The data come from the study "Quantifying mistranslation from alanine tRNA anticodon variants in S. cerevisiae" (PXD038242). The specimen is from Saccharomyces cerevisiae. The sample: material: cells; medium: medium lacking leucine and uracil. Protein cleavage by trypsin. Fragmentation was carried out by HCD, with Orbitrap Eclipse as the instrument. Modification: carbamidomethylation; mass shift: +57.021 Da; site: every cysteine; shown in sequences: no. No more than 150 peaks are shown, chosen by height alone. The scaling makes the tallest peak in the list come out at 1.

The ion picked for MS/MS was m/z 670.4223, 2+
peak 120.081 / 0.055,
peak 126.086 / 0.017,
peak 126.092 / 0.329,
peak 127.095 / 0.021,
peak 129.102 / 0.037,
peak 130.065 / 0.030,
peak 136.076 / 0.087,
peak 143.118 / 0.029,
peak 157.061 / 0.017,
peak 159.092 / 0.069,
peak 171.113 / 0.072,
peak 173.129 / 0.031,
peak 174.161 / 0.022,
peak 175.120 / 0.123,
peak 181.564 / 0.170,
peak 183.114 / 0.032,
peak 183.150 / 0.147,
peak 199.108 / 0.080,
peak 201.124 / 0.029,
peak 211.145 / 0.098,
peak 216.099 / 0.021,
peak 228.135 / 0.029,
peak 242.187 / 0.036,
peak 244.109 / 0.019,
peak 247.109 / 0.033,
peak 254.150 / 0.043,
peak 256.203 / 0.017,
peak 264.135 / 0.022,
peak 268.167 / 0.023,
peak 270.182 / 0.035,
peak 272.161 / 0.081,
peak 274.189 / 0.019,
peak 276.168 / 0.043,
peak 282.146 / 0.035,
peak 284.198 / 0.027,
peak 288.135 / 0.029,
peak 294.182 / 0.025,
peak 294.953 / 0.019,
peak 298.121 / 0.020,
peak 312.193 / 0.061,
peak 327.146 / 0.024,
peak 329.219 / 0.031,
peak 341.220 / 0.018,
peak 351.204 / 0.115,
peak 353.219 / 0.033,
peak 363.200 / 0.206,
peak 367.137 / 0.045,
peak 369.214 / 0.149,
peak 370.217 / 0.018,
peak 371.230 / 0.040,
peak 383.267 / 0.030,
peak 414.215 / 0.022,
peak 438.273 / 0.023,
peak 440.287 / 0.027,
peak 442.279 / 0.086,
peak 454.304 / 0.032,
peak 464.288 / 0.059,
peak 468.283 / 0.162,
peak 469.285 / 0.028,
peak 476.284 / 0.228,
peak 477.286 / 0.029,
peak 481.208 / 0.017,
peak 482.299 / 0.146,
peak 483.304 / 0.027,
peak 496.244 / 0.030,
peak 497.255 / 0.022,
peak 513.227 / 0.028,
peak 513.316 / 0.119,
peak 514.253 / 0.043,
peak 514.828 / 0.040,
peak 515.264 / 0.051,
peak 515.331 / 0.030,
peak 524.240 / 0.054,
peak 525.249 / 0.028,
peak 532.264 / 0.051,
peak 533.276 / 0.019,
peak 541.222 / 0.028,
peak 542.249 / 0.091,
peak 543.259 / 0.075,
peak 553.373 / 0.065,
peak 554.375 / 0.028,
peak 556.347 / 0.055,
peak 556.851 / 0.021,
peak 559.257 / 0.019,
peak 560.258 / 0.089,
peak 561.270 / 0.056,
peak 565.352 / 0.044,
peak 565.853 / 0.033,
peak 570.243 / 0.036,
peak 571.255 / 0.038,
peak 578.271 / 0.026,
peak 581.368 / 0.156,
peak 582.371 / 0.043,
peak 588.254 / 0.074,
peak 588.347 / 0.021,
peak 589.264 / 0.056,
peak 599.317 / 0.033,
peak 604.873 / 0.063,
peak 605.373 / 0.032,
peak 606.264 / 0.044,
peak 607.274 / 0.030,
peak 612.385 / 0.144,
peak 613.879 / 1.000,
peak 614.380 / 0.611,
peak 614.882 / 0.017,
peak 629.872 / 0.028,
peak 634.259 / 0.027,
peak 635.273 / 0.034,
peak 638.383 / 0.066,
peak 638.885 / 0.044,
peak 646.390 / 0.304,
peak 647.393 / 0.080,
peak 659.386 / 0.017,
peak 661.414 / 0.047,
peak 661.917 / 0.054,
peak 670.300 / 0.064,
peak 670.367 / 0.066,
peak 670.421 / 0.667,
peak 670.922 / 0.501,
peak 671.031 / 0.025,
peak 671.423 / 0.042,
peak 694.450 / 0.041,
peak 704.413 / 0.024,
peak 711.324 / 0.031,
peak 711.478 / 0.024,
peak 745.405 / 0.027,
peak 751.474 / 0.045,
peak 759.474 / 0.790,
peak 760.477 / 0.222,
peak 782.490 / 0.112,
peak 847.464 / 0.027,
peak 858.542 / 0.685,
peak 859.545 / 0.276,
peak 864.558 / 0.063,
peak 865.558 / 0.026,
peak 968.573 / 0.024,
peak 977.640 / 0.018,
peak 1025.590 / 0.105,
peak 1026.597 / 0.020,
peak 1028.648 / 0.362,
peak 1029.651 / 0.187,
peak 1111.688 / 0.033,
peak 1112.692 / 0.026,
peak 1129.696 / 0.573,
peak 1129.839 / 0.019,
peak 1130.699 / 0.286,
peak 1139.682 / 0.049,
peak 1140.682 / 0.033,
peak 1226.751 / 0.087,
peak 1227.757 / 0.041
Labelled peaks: 175.120 y1, 276.168 y2, 363.200 y3, 476.284 y4, 646.390 y5, 759.474 y6, 858.542 y7, 1028.648 y8, 514.828 y8++, 1129.696 y9, 565.352 y9++, 1226.751 y10, 613.879 y10++, 211.145 b2, 312.193 b3, 482.299 b4, 581.368 b5, 694.450 b6, 864.558 b7, 977.640 b8, 1111.688 y9-H2O, 556.347 y9-H2O++, 604.873 y10-H2O++, 294.182 b3-H2O, 464.288 b4-H2O, 183.150 a2, 284.198 a3, 454.304 a4, 553.373 a5, 661.414 precursor-H2O++, 670.421 precursor++, 171.113 int(PT-CO), 173.129 int(IS-CO), 183.114 int(IS-H2O), 199.108 int(PT), 201.124 int(IS), 242.187 int(K(+42.01)V-CO), 254.150 int(TK(+42.01)-H2O), 270.182 int(K(+42.01)V), 272.161 int(TK(+42.01)), 351.204 int(PTK(+42.01)-H2O), 353.219 int(TK(+42.01)V-H2O), 369.214 int(PTK(+42.01)), 371.230 int(TK(+42.01)V), 383.267 int(K(+42.01)VL), 468.283 int(PTK(+42.01)V), 751.474 int(PTK(+42.01)VLK(+42.01)), 126.092 imm. K(ac)-NH3, 143.118 imm. K(ac), 127.095 imm. K(ac)-NH3 13C, 370.217 int(PTK(+42.01)) 13C, 469.285 int(PTK(+42.01)V) 13C, 477.286 y4 13C, 483.304 b4 13C, 515.331 y8++ 13C, 554.375 a5 13C, 556.851 y9-H2O++ 13C, 565.853 y9++ 13C, 582.371 b5 13C, 605.373 y10-H2O++ 13C, 614.380 y10++ 13C, 614.882 y10++ 13C2, 647.393 y5 13C, 661.917 precursor-H2O++ 13C, 670.922 precursor++ 13C, 671.423 precursor++ 13C2, 760.477 y6 13C, 859.545 y7 13C, 865.558 b7 13C, 1029.651 y8 13C, 1112.692 y9-H2O 13C, 1130.699 y9 13C, 1227.757 y10 13C
First choice: LPTK(+42.01)VLK(+42.01)ISTR
Chance of being right: 0.90
Mods: acetylation on K4 and acetylation on K7
Mass error: +4.9 ppm
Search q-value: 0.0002
Taxon: Saccharomyces cerevisiae
Stretches of unproven order: none